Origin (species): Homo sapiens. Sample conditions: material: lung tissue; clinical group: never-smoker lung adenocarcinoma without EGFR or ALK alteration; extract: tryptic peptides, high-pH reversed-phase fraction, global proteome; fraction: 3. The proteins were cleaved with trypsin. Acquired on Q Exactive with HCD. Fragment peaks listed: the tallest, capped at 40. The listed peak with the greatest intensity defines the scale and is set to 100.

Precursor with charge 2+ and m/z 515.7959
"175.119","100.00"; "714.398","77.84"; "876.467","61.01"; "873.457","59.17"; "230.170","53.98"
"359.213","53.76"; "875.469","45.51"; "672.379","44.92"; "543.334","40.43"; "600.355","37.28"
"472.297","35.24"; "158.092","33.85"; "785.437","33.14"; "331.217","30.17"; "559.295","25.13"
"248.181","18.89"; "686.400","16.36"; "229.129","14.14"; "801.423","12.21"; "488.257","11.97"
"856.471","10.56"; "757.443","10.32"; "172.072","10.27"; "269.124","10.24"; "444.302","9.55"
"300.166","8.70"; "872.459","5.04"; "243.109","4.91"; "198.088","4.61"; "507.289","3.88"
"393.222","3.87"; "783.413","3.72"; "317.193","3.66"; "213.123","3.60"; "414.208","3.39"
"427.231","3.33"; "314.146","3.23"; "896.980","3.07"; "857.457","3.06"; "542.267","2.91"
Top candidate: [TMT6plex]-ELAGNAAR
Assignment confidence: 0.99
Chemical formula: C40[13C]4H76N13[15N]O14
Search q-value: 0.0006
Measured neutral mass: 1029.577 Da
Fragment assignments: 158.092: y1-NH3+; 172.072: int GN; 175.119: y1+; 229.129: y2-NH3+; 230.170: cleaved tag; 243.109: int AGN; 300.166: y3-NH3+; 314.146: int AGNA; 317.193: y3+; 331.217: a1+; 359.213: b1+; 414.208: y4-NH3+; 444.302: a2+; 472.297: b2+; 488.257: y5+; 542.267: y6-NH3+; 543.334: b3+; 559.295: y6+; 600.355: b4+; 672.379: y7+; 686.400: a5+; 714.398: b5+; 757.443: a6+; 785.437: b6+; 856.471: b7+